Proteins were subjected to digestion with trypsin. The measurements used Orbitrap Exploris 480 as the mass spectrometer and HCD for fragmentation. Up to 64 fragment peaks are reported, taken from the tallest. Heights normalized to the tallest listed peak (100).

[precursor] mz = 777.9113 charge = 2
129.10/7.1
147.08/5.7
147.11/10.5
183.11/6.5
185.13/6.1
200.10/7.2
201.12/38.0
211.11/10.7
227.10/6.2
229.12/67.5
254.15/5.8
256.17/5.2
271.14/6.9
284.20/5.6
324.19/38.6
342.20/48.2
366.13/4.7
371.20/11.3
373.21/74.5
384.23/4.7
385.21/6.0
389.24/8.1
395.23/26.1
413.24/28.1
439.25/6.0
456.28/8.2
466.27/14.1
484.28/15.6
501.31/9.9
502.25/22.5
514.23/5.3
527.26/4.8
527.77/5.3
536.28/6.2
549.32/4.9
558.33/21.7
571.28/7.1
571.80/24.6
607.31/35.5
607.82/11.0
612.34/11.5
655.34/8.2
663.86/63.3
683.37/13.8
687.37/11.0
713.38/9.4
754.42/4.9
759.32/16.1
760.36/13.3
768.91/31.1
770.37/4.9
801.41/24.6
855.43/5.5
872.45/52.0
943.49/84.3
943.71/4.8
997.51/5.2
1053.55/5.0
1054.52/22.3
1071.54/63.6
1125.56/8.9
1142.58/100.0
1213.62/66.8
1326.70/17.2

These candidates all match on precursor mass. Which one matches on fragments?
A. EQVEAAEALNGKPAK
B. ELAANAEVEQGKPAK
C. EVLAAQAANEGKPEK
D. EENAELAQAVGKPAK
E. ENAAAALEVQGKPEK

C (EVLAAQAANEGKPEK).

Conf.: firm
Assignments:
- 129.10: y1-H2O
- 147.11: y1
- 185.13: LA internal
- 200.10: AQ internal
- 201.12: a2
- 211.11: b2-H2O
- 227.10: PE internal
- 229.12: b2
- 256.17: LAA internal
- 271.14: AAQ internal
- 284.20: VLA internal
- 324.19: b3-H2O
- 342.20: b3
- 373.21: y3
- 384.23: LAAQ internal
- 395.23: b4-H2O
- 413.24: b4
- 456.28: a5
- 466.27: b5-H2O
- 484.28: b5
- 501.31: y4
- 527.26: y10-H2O^2+
- 527.77: y10-NH3^2+
- 536.28: y10^2+
- 558.33: y5
- 571.80: y11^2+
- 607.31: y12^2+
- 612.34: b6
- 655.34: y13-NH3^2+
- 663.86: y13^2+
- 683.37: b7
- 687.37: y6
- 713.38: y14^2+
- 754.42: b8
- 768.91: precursor-H2O^2+
- 801.41: y7
- 855.43: y8-NH3
- 872.45: y8
- 943.49: y9
- 997.51: b10
- 1053.55: y10-H2O
- 1054.52: b11
- 1071.54: y10
- 1125.56: y11-NH3
- 1142.58: y11
- 1213.62: y12
- 1326.70: y13